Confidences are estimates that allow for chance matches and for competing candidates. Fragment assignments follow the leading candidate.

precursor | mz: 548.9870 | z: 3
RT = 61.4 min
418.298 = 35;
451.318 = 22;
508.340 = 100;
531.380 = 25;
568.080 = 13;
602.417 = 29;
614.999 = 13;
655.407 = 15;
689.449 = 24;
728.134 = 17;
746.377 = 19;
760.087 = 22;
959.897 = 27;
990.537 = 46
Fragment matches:
- y1, 451.32
- y2, 508.34
- y3, 655.41
- b1, 418.30
- b2, 531.38
- b3, 602.42
- b4, 689.45
- b7, 990.54
Suggested sequence: [TMTpro]-LLASADDFGK[TMTpro] (confident)
PTMs: a TMTpro tag on the N-terminus and a TMTpro tag on K10
Elemental formula: C62[13C]14H123N13[15N]4O22
Error: +0.7 ppm
Matched intensity: 72%
Backbone bonds with an ion: 7 of 9
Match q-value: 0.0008
Source protein: Echinoderm microtubule-associated protein-like 2 (EML2, O95834)
Position in protein: 587-596
Order not shown by the fragments: A5-D7

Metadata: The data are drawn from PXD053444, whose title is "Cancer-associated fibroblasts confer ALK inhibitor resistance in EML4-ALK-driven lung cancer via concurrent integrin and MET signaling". Source species: Homo sapiens. Sample details: run type: fraction series; extract: whole proteome (no phospho-enrichment); tmt channels: vehicle (DMSO) or ALK inhibitor (AL1), monoculture or coculture with fibroblasts, 4 replicates each; fraction: 18. The protease used was trypsin. Mass spectrometer used: Q Exactive.